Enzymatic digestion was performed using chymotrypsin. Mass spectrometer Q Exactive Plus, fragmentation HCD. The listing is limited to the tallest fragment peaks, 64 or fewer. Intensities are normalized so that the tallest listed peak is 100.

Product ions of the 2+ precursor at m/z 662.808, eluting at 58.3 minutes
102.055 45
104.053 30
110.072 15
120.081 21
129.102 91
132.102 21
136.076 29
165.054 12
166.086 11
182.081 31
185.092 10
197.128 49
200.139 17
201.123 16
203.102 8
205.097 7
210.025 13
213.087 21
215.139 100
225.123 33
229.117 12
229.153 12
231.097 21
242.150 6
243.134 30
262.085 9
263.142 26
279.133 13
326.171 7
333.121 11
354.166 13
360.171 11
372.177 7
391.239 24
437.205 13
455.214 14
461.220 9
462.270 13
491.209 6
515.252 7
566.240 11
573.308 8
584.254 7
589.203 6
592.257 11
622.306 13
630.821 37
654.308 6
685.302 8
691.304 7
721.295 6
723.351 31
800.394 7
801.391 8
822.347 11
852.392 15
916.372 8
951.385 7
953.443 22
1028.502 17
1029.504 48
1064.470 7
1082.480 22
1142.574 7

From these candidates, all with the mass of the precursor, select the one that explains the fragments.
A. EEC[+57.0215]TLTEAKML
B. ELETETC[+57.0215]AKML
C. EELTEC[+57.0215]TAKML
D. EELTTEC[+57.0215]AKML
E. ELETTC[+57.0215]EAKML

Candidate B.

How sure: 99%
Fragment annotation:
102.055 a1
104.053 imm. M
132.102 y1
200.139 int AK
203.102 int ET-CO
213.087 int ET-H2O
215.139 a2
225.123 b2-H2O
231.097 int ET
243.134 b2
262.085 int TC[+57.0215]
263.142 y2
333.121 int TC[+57.0215]A
354.166 b3-H2O
360.171 int C[+57.0215]AK
372.177 b3
391.239 y3
455.214 b4-H2O
461.220 int TC[+57.0215]AK
462.270 y4
491.209 int C[+57.0215]AKM
584.254 b5-H2O
622.306 y5
685.302 b6-H2O
723.351 y6
852.392 y7
916.372 b8-H2O
953.443 y8
1064.470 y9-H2O
1082.480 y9